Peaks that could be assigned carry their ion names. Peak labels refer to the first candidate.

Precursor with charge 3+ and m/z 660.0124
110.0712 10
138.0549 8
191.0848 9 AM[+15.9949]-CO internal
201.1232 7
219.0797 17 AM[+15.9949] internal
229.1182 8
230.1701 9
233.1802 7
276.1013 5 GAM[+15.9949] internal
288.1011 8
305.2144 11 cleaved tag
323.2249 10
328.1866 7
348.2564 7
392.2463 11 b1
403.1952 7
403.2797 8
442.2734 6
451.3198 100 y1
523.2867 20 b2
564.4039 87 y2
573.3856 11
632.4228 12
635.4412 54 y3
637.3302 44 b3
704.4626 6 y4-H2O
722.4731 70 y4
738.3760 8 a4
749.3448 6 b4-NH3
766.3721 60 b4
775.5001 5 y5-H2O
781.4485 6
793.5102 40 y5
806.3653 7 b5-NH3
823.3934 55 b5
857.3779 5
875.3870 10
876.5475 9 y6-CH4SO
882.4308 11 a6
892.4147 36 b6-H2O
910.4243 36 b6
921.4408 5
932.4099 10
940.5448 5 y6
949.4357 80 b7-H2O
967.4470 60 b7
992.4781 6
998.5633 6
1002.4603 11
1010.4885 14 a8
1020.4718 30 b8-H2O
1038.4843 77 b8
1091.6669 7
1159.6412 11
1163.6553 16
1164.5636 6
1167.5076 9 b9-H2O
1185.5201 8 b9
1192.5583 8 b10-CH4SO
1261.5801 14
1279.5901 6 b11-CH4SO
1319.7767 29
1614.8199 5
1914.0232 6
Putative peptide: [+304.2071]-SMNEGSGAM[+15.9949]ASALK[+304.2071]
Match probability: 0.99
PTMs: a TMTpro tag on the N-terminus, oxidation on M9 and a TMTpro tag on K14
Elemental formula: C69[13C]14H142N18[15N]4O28S2
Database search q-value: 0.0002
From protein: Mannose-6-phosphate isomerase (Mpi, Q68FX1)
Species: Rattus norvegicus
Observed mass: 1977.015 Da
Residues the ladder does not order: none

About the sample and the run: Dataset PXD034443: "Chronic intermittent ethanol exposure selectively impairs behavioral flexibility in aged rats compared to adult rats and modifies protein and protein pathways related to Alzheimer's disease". The sample was prepared from Rattus norvegicus. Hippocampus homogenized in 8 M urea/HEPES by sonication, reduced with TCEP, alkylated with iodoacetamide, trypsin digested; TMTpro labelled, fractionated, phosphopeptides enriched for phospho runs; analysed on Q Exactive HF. Conditions of this sample: material: hippocampus; time: aged (70 weeks old at start); tmt mix: ethanol gavage and water gavage rats; fraction: 1. Enzyme: trypsin. Source instrument: Q Exactive HF.